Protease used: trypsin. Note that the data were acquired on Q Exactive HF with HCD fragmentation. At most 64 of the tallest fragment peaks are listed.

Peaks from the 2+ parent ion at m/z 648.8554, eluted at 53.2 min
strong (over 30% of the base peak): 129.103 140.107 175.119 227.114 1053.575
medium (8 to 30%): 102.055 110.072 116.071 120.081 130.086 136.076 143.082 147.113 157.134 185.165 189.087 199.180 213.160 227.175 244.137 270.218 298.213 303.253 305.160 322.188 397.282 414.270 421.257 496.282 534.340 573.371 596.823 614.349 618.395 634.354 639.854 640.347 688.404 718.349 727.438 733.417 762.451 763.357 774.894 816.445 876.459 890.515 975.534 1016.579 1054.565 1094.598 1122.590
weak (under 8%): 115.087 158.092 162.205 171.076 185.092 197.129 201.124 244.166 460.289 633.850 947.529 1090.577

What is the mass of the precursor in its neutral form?
1295.696 Da, obtained as 2 × (m/z − 1.00728).

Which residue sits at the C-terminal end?
R, arginine.

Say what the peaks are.
m/z 175.12: y1 +R
m/z 322.19: y2 +F
m/z 421.26: y3 +V
m/z 534.34: y4 +L
m/z 762.45: y6 +DI
m/z 890.52: y7 +Q
m/z 1053.58: y8 +Y
m/z 244.14: b2 +SR
m/z 876.46: b7
m/z 975.53: b8 +V
m/z 1122.59: b9 +F
m/z 158.09: y1-NH3
m/z 305.16: y2-NH3
m/z 596.82: y9-NH3++
m/z 227.11: b2-NH3
m/z 947.53: a8
m/z 1094.60: a9
m/z 639.85: prec-H2O++
m/z 640.35: prec-NH3++
m/z 120.08: immonium F
m/z 136.08: immonium Y

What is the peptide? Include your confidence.
SRYQDILVFR - very high, 99%

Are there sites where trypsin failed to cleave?
No cut occurred after R2, so the count is 1.